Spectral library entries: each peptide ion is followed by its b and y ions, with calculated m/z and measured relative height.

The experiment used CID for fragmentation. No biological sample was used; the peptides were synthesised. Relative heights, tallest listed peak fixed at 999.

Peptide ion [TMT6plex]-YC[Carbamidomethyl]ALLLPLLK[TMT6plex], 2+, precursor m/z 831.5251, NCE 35
(699.497) 999 "y4" / (963.553) 669 "b6" /
(850.469) 500 "b5" / (737.385) 340 "b4" /
(812.581) 280 "y5" / (925.665) 170 "y6" /
(624.301) 150 "b3" / (376.276) 130 "y1" /
(489.360) 90 "y2" / (553.264) 90 "b2" /
(1038.749) 80 "y7" / (1269.817) 80 "y9" /
(393.234) 60 "b1" / (1109.786) 60 "y8" /
(1173.690) 50 "b8" / (1286.774) 50 "b9" /
(602.444) 30 "y3"

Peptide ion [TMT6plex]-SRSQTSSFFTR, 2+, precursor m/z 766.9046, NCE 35
(688.394) 999 "b4" / (560.335) 573 "b3" /
(629.325) 540 "b9 2+" / (1060.506) 540 "y9" /
(744.367) 508 "y6" / (679.849) 491 "b10 2+" /
(1358.690) 475 "b10" / (657.336) 328 "y5" /
(555.791) 311 "b8 2+" / (845.415) 262 "y7" /
(473.303) 197 "b2" / (973.474) 197 "y8" /
(1110.574) 197 "b8" / (1257.642) 197 "b9" /
(530.757) 180 "y9 2+" / (570.303) 98 "y4" /
(608.807) 98 "y10 2+" / (963.506) 82 "b7" /
(482.256) 65 "b7 2+" / (317.202) 49 "b1" /
(423.235) 49 "y3" / (876.474) 49 "b6" /
(276.167) 33 "y2" / (372.687) 33 "y6 2+" /
(438.740) 33 "b6 2+" / (789.442) 33 "b5" /
(487.241) 16 "y8 2+" / (1216.607) 16 "y10"

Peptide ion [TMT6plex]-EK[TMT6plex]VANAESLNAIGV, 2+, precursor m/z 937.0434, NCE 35
(793.451) 999 "b11 2+" / (849.993) 609 "b12 2+" /
(757.933) 390 "b10 2+" / (878.504) 200 "b13 2+" /
(700.911) 70 "b9 2+" / (600.853) 60 "b7 2+" /
(644.369) 60 "b8 2+" / (1200.699) 30 "b7" /
(886.576) 20 "b4" / (1000.619) 20 "b5" /
(1071.656) 20 "b6" / (1287.731) 20 "b8" /
(1400.815) 20 "b9" / (1514.874) 20 "y13" /
(716.471) 10 "b2" / (815.539) 10 "b3"

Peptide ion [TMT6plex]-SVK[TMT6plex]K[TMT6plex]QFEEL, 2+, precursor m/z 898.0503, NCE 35
(832.503) 999 "b8 2+" / (767.982) 819 "b7 2+" /
(629.926) 380 "b5 2+" / (703.460) 330 "b6 2+" /
(1022.572) 110 "y6" / (773.529) 100 "b3" /
(565.897) 90 "b4 2+" / (739.953) 80 "y8 2+" /
(1379.830) 80 "y7" / (690.419) 60 "y7 2+" /
(1478.898) 40 "y8" / (317.202) 30 "b1" /
(1130.786) 30 "b4" / (416.271) 20 "b2"

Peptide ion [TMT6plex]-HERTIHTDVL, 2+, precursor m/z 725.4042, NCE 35
(610.323) 999 "b8 2+" / (659.857) 310 "b9 2+" /
(502.285) 80 "b6 2+" / (866.505) 40 "b5" /
(552.809) 30 "b7 2+" / (954.537) 30 "y8" /
(367.229) 20 "b1" / (496.272) 20 "b2" /
(584.304) 20 "y5" / (1003.563) 20 "b6" /
(1083.579) 20 "y9" / (652.373) 10 "b3" /
(697.388) 10 "y6"

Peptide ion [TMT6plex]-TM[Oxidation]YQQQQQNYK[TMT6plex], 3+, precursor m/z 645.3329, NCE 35
(376.276) 999 "y1" / (539.339) 722 "y2" /
(781.441) 630 "y4" / (653.382) 615 "y3" /
(897.434) 522 "b5" / (769.375) 399 "b4" /
(1025.492) 323 "b6" / (583.312) 277 "y7 2+" /
(519.282) 246 "y6 2+" / (391.224) 169 "y4 2+" /
(909.499) 169 "y5" / (455.253) 154 "y5 2+" /
(478.253) 108 "b2" / (1153.551) 108 "b7" /
(331.218) 61 "b1" / (1037.558) 15 "y6" /
(1281.609) 15 "b8"

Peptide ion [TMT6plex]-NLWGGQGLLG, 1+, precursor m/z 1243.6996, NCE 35
(1055.583) 999 "b8" / (1168.668) 979 "b9" /
(885.478) 380 "b6" / (942.500) 350 "b7" /
(643.377) 250 "b3" / (700.398) 150 "b4" /
(457.297) 130 "b2" / (757.419) 110 "b5" /
(787.410) 30 "y8" / (900.494) 10 "y9"